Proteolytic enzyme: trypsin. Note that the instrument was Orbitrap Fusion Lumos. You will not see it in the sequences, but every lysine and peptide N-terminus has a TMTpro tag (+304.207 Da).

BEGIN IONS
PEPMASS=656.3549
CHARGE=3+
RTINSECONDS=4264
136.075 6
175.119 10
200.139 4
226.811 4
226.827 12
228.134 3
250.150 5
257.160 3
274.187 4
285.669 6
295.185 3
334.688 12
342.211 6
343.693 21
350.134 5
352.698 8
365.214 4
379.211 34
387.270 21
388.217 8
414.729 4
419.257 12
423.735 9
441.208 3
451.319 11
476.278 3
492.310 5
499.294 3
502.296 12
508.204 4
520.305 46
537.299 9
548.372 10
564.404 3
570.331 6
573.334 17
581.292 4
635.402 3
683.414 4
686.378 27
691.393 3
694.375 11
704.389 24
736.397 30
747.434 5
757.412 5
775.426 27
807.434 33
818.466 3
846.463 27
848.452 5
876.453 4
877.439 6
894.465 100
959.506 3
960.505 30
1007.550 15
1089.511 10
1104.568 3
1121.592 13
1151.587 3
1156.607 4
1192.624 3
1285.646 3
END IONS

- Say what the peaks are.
  y8 894.465 | b2 520.305 | y7 807.434 | y6 736.397 | b7 960.505 | b6 846.463 | b5 775.426 | b4-H2O 686.378 | b4 704.389 | y3 387.270 | y5 573.334 | y9 1007.550 | y10 1121.592 | b1 419.257 | y4 502.296 | y1 175.119 | y8-NH3 877.439 | Imm-Y 136.075 | internal YAD 350.134 | a5 747.434 | b5-H2O 757.412 | a2 492.310 | internal NI-CO 200.139 | y8-H2O 876.453 | y2 274.187 | y2-NH3 257.160 | internal PSAAN 441.208 | y10-NH3 1104.568 | y11 1192.624 | internal NI 228.134 | a6 818.466

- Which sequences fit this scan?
  NTPSAANISAYADIVR
Conf.: 0.99
Also possible: none found

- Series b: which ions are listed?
  b1, b2, b4, b5, b6 and b7.